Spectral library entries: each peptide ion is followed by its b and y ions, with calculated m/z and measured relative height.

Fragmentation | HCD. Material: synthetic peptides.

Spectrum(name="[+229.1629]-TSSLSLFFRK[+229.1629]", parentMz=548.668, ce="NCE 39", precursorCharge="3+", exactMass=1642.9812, peakList={
    331.218: (2500, "b1+"),
    340.226: (1250, "y3++"),
    376.276: (9375, "y1+"),
    413.760: (1250, "y4++"),
    418.250: (1250, "b2+"),
    470.303: (625, "y5++"),
    505.282: (4375, "b3+"),
    513.819: (1250, "y6++"),
    570.361: (1250, "y7++"),
    613.877: (1875, "y8++"),
    618.366: (5000, "b4+"),
    634.864: (2500, "b9++"),
    657.393: (5000, "y9++"),
    679.445: (625, "y3+"),
    705.398: (10000, "b5+"),
    818.482: (4375, "b6+"),
    965.551: (1250, "b7+")
})

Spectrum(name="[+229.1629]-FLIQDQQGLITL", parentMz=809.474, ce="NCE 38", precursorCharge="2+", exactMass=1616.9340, peakList={
    132.102: (600, "y1+"),
    233.150: (3301, "y2+"),
    346.234: (200, "y3+"),
    377.239: (2000, "b1+"),
    490.323: (6299, "b2+"),
    603.407: (10000, "b3+"),
    731.465: (6401, "b4+"),
    846.492: (6401, "b5+"),
    974.551: (3501, "b6+"),
    1102.609: (1300, "b7+"),
    1159.631: (4099, "b8+"),
    1272.715: (1400, "b9+")
})

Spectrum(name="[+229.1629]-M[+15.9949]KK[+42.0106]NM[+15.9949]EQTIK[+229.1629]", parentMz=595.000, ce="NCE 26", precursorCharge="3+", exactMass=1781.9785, peakList={
    245.184: (200, "y2++"),
    338.207: (1100, "b3++"),
    359.737: (700, "y4++"),
    376.276: (7402, "y1+"),
    395.228: (1700, "b4++"),
    468.746: (4199, "b5++"),
    489.360: (6401, "y2+"),
    497.776: (900, "y6++"),
    505.301: (1600, "b2+"),
    533.267: (4299, "b6++"),
    554.797: (1000, "y7++"),
    590.407: (10000, "y3+"),
    597.296: (5200, "b7++"),
    647.820: (2500, "b8++"),
    675.406: (1500, "b3+"),
    704.362: (700, "b9++"),
    718.466: (4199, "y4+"),
    789.449: (1400, "b4+"),
    847.509: (2400, "y5+"),
    936.484: (300, "b5+"),
    994.544: (400, "y6+"),
    1065.527: (400, "b6+")
})

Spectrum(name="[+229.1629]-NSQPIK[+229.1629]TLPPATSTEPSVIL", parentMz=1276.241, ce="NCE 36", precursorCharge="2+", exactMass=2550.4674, peakList={
    245.186: (702, "y2+"),
    344.213: (1229, "b1+"),
    431.245: (1930, "b2+"),
    528.339: (2106, "y5+"),
    559.304: (6667, "b3+"),
    767.971: (526, "b10++"),
    769.441: (1930, "b5+"),
    803.490: (2457, "b11++"),
    854.014: (2633, "b12++"),
    897.530: (1930, "b13++"),
    948.054: (1229, "b14++"),
    948.566: (877, "y16++"),
    1012.575: (5968, "b15++"),
    1061.101: (702, "b16++"),
    1104.638: (1404, "y19++"),
    1126.698: (4739, "b6+"),
    1211.652: (2106, "y12+"),
    1227.746: (6842, "b7+"),
    1340.830: (10000, "b8+"),
    1437.883: (702, "b9+")
})

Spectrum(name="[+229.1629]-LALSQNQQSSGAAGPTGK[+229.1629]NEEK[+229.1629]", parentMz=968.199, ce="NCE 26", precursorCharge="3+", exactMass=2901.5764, peakList={
    343.254: (3401, "b1+"),
    376.276: (3501, "y1+"),
    414.291: (3301, "b2+"),
    505.318: (1899, "y2+"),
    527.375: (5098, "b3+"),
    553.335: (400, "y5++"),
    581.845: (2700, "y6++"),
    614.407: (2000, "b4+"),
    634.361: (800, "y3+"),
    680.895: (3999, "y8++"),
    709.406: (10000, "y9++"),
    742.466: (2200, "b5+"),
    744.925: (5400, "y10++"),
    748.404: (1500, "y4+"),
    780.443: (2000, "y11++"),
    808.954: (2800, "y12++"),
    852.470: (3401, "y13++"),
    856.509: (2000, "b6+"),
    895.986: (5298, "y14++"),
    960.015: (2300, "y15++"),
    984.568: (2700, "b7+"),
    1024.045: (1600, "y16++"),
    1078.097: (2100, "b18++"),
    1081.066: (3000, "y17++"),
    1112.626: (2300, "b8+"),
    1135.119: (800, "b19++"),
    1145.095: (2200, "y18++"),
    1162.683: (1000, "y6+"),
    1188.611: (7798, "y19++"),
    1199.658: (3501, "b9+"),
    1245.153: (3899, "y20++"),
    1264.161: (3401, "b21++"),
    1280.672: (5400, "y21++"),
    1286.690: (1100, "b10+"),
    1343.712: (900, "b11+"),
    1360.784: (1700, "y8+"),
    1414.749: (1600, "b12+"),
    1417.805: (2800, "y9+"),
    1485.786: (2300, "b13+"),
    1488.842: (1100, "y10+"),
    1542.807: (1400, "b14+")
})

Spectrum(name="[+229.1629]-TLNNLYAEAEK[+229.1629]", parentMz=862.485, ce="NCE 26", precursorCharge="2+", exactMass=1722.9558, peakList={
    331.218: (5898, "b1+"),
    376.276: (10000, "y1+"),
    444.302: (5200, "b2+"),
    505.318: (3501, "y2+"),
    558.345: (3799, "b3+"),
    576.355: (8501, "y3+"),
    672.388: (5298, "b4+"),
    705.398: (3799, "y4+"),
    776.435: (7002, "y5+"),
    785.472: (8101, "b5+"),
    939.498: (8398, "y6+"),
    948.535: (5498, "b6+"),
    1019.572: (3101, "b7+"),
    1052.583: (2600, "y7+"),
    1148.615: (4500, "b8+"),
    1166.625: (2300, "y8+"),
    1219.652: (1700, "b9+"),
    1280.668: (3101, "y9+"),
    1348.695: (3101, "b10+"),
    1393.752: (2400, "y10+")
})

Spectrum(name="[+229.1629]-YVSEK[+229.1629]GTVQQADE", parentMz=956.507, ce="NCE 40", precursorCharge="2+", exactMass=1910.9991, peakList={
    148.060: (800, "y1+"),
    263.087: (1100, "y2+"),
    334.124: (200, "y3+"),
    393.234: (10000, "b1+"),
    462.183: (200, "y4+"),
    492.302: (4800, "b2+"),
    561.832: (2400, "b6++"),
    579.334: (2000, "b3+"),
    590.242: (300, "y5+"),
    612.355: (8999, "b7++"),
    661.890: (4399, "b8++"),
    708.377: (2900, "b4+"),
    725.919: (7598, "b9++"),
    789.948: (3201, "b10++"),
    825.467: (1200, "b11++"),
    882.980: (2000, "b12++"),
    1065.635: (1000, "b5+"),
    1122.656: (800, "b6+"),
    1204.637: (400, "y9+"),
    1223.704: (800, "b7+"),
    1322.772: (400, "b8+"),
    1420.712: (300, "y11+"),
    1450.831: (300, "b9+")
})

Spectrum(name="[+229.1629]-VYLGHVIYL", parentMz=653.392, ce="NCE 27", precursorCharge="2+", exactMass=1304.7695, peakList={
    295.165: (900, "y2+"),
    400.237: (6899, "b5++"),
    408.249: (300, "y3+"),
    449.771: (10000, "b6++"),
    506.313: (7002, "b7++"),
    507.318: (1200, "y4+"),
    587.845: (2600, "b8++"),
    605.386: (100, "b3+"),
    644.377: (300, "y5+"),
    662.407: (700, "b4+"),
    799.466: (900, "b5+"),
    898.535: (700, "b6+"),
    1011.619: (200, "b7+")
})

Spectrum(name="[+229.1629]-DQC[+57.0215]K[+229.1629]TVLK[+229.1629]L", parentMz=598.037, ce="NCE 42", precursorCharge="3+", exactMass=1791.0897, peakList={
    132.102: (500, "y1+"),
    345.197: (10000, "b1+"),
    473.256: (3101, "b2+"),
    489.360: (7300, "y2+"),
    495.776: (2000, "b4++"),
    546.300: (4800, "b5++"),
    580.413: (900, "y6++"),
    595.834: (6499, "b6++"),
    602.444: (7002, "y3+"),
    633.286: (1500, "b3+"),
    652.376: (4900, "b7++"),
    660.428: (1600, "y7++"),
    701.512: (2700, "y4+"),
    724.457: (4099, "y8++"),
    802.560: (3501, "y5+"),
    990.544: (900, "b4+"),
    1091.592: (1000, "b5+"),
    1190.660: (700, "b6+"),
    1303.744: (600, "b7+")
})

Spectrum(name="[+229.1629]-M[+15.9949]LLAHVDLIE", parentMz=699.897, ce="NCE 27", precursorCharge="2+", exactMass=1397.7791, peakList={
    261.145: (300, "y2+"),
    406.239: (1600, "b5++"),
    455.773: (900, "b6++"),
    513.286: (7402, "b7++"),
    569.828: (10000, "b8++"),
    603.374: (300, "b3+"),
    626.370: (3899, "b9++"),
    674.411: (700, "b4+"),
    725.383: (200, "y6+"),
    811.470: (600, "b5+"),
    910.538: (300, "b6+"),
    1025.565: (200, "b7+"),
    1138.649: (100, "b8+")
})

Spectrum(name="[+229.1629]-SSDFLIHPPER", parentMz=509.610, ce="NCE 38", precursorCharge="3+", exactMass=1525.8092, peakList={
    175.119: (1899, "y1+"),
    249.637: (1300, "y4++"),
    304.162: (200, "y2+"),
    317.202: (200, "b1+"),
    318.167: (800, "y5++"),
    401.214: (1899, "y3+"),
    404.234: (200, "b2+"),
    498.267: (10000, "y4+"),
    519.261: (4900, "b3+"),
    635.326: (2100, "y5+"),
    666.330: (5200, "b4+"),
    748.410: (600, "y6+"),
    779.414: (5298, "b5+"),
    861.494: (100, "y7+"),
    892.498: (1801, "b6+")
})

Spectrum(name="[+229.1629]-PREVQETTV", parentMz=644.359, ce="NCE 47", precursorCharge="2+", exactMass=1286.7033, peakList={
    118.086: (2500, "y1+"),
    219.134: (5316, "y2+"),
    356.221: (2500, "b4++"),
    420.250: (10000, "b5++"),
    483.324: (469, "b2+"),
    484.772: (6095, "b6++"),
    535.296: (782, "b7++"),
    612.367: (6095, "b3+"),
    711.435: (3282, "b4+"),
    839.494: (2814, "b5+"),
    968.536: (1563, "b6+")
})